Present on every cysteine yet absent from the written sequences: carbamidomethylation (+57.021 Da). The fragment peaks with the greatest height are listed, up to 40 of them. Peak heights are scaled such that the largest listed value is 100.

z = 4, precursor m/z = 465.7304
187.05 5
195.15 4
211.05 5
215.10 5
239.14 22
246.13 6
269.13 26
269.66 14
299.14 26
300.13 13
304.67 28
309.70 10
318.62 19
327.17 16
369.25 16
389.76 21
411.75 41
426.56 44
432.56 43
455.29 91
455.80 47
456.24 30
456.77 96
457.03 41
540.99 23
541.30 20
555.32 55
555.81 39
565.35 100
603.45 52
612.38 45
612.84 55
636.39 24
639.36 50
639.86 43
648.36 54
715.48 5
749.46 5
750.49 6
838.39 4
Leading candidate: no confident match
Neutral mass: 1858.892 Da

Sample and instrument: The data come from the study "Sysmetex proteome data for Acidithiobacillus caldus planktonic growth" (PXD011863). Source species: Acidithiobacillus caldus. Sample conditions: material: planktonic cells. Protease for the digest: trypsin. Which instrument? LTQ Orbitrap Elite. Fragments were measured at unit resolution, so match them within 0.5 m/z.